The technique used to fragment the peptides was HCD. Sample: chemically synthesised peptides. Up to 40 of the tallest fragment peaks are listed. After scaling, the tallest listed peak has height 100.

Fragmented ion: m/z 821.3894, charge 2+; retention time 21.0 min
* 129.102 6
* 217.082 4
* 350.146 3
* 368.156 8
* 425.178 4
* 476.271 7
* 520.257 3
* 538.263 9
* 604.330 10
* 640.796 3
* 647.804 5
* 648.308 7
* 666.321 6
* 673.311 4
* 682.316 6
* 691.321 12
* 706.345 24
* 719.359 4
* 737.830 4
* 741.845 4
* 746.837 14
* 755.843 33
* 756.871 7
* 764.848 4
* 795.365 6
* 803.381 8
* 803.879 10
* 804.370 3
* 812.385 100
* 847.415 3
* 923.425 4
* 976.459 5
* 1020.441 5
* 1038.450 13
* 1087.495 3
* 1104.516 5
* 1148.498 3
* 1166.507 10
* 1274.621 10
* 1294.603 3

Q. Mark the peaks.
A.
mz,ion
476.27,y_4
604.33,y_5
719.36,y_6
847.42,y_7
976.46,y_8
1104.52,y_9
1274.62,y_11
706.35,y_12^2
756.87,y_13^2
368.16,b_3
425.18,b_4
538.26,b_5
666.32,b_6
795.37,b_7
923.43,b_8
1038.45,b_9
1166.51,b_10
1294.60,b_11
647.80,b_11^2
691.32,b_12^2
755.84,b_13^2
1087.50,y_9-NH3
350.15,b_3-H2O
520.26,b_5-H2O
648.31,b_6-H2O
1020.44,b_9-H2O
1148.50,b_10-H2O
682.32,b_12-H2O^2
746.84,b_13-H2O^2
812.39,parent-H2O^2
217.08,int. SE

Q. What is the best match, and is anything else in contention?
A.
1) ETHGIQEQDQKSEL (near certain, 99%)

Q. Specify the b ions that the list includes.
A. b3, b4, b5, b6, b7, b8, b9, b10, b11, b12 and b13.